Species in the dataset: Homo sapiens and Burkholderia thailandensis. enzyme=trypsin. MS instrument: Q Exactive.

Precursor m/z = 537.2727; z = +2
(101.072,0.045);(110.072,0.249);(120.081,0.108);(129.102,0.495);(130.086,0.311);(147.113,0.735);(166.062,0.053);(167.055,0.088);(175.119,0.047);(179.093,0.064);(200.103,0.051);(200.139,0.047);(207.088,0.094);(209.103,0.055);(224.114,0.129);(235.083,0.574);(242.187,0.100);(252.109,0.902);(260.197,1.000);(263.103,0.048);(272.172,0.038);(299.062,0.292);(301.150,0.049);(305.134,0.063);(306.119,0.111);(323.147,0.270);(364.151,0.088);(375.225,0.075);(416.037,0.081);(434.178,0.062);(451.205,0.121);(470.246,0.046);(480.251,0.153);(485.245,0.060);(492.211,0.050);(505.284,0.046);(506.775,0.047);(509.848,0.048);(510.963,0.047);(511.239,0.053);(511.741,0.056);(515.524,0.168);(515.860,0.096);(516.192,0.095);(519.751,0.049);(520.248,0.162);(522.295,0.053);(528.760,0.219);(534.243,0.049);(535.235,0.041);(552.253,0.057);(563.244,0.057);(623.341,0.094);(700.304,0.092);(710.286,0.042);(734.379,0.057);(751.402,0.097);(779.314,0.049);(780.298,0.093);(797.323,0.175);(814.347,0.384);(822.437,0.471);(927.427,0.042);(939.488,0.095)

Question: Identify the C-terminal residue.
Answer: It is lysine (K).

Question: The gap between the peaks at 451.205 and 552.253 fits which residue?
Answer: A gap of 101.048 fits threonine (T), residue mass 101.048.

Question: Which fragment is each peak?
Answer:
101.072: Q immonium
110.072: H immonium
120.081: F immonium
129.102: y(1)-H2O
130.086: y(1)-NH3
147.113: y(1)
200.103: int. AQ
209.103: int. HA
224.114: a(2)
235.083: b(2)-NH3
242.187: y(2)-H2O
252.109: b(2)
260.197: y(2)
263.103: int. FD
301.150: int. AQT
305.134: b(3)-H2O
306.119: b(3)-NH3
323.147: b(3)
364.151: int. TFD
375.225: y(3)
434.178: b(4)-NH3
451.205: b(4)
480.251: y(8)++
492.211: int. QTFD
522.295: y(4)
528.760: precursor-NH3++
534.243: b(5)-H2O
552.253: b(5)
623.341: y(5)
734.379: y(6)-NH3
751.402: y(6)
797.323: b(7)-NH3
814.347: b(7)
822.437: y(7)
927.427: b(8)

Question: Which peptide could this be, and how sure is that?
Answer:
  NHAQTFDIK, probability 0.99

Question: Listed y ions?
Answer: y1, y2, y3, y4, y5, y6, y7 and y8.

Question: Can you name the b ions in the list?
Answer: b2, b3, b4, b5, b7 and b8.